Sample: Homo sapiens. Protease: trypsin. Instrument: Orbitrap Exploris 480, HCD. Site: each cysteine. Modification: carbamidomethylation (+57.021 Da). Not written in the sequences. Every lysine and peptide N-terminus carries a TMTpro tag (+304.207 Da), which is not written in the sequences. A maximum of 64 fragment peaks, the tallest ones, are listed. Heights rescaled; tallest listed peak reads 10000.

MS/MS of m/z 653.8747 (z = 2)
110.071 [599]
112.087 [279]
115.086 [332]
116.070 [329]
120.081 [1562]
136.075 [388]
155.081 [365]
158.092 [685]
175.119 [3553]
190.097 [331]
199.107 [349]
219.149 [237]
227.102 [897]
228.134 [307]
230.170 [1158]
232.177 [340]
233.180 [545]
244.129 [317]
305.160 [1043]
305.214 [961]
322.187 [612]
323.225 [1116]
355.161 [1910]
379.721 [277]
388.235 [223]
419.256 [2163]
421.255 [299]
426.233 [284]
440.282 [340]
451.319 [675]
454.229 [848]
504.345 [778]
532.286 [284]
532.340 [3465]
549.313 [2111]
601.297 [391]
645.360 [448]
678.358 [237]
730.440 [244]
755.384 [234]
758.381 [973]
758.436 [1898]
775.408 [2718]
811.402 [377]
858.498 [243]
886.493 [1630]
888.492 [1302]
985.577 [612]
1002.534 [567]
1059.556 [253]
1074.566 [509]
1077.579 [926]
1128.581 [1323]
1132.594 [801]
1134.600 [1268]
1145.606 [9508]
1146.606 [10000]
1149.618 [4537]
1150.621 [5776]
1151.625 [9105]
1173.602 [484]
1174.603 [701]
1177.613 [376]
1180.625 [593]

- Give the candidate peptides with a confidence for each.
  NLPEQVFR - very strong, 99%

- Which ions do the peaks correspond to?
  112.087 = imm(R-NH3) | 120.081 = imm(F) | 158.092 = y1-NH3+ | 175.119 = y1+ | 305.160 = y2-NH3+ | 305.214 = tag ion | 322.187 = y2+ | 355.161 = int(PEQ) | 419.256 = b1+ | 421.255 = y3+ | 454.229 = int(PEQV) | 504.345 = a2+ | 532.286 = y4-NH3+ | 532.340 = b2+ | 549.313 = y4+ | 601.297 = int(PEQVF) | 645.360 = parent-NH3++ | 678.358 = y5+ | 730.440 = a4+ | 758.381 = y6-NH3+ | 758.436 = b4+ | 775.408 = y6+ | 858.498 = a5+ | 886.493 = b5+ | 888.492 = y7+

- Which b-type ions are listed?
  b1, b2, b4 and b5.

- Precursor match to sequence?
  The theoretical value, m/z 653.8756, yields a relative error of -1.3 ppm.

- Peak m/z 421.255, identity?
  The peak at m/z 421.255 belongs to y3+, i.e. the last 3 residues (VFR), charge 1+.